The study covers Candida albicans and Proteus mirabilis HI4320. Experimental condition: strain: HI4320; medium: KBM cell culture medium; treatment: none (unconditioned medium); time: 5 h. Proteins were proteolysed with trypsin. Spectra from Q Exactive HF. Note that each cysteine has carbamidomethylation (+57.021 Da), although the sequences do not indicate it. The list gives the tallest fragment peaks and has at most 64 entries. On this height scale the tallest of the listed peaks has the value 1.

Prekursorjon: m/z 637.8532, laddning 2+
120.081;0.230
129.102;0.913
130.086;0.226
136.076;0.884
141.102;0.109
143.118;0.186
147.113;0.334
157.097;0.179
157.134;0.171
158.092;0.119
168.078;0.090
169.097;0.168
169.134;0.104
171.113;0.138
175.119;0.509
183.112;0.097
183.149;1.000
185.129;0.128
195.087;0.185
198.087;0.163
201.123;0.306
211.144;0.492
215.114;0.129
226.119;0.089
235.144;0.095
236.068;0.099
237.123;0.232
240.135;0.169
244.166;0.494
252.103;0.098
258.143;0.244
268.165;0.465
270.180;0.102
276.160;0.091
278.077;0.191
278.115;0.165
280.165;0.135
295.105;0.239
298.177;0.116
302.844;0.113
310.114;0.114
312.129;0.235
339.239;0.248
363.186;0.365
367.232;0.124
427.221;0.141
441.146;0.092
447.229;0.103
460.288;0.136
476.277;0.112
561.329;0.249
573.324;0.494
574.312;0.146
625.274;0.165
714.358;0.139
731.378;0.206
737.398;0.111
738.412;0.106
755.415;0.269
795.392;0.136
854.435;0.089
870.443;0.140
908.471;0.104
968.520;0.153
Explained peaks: 183.149: a2 | 129.102: y1-H2O | 136.076: imm. Y | 244.166: y2 | 211.144: b2 | 268.165: b3 | 147.113: y1 | 339.239: a4 | 130.086: y1-NH3 | 795.392: y7 | 367.232: b4 | 298.177: y3-NH3 | 908.471: y8 | 270.180: int LGV
Possible identities:
1. PLGVIYTDTAPK - very strong, 99%
Mods: none; Formula: C59H95N13O18; Calculated monoisotopic mass: 1273.6918 Da; Matched intensity: 40%; Protein match: Phage replication protein (EP0005, B4EV48); Protein positions: 197-208; Organism: Proteus mirabilis; Precursor neutral mass: 1273.692 Da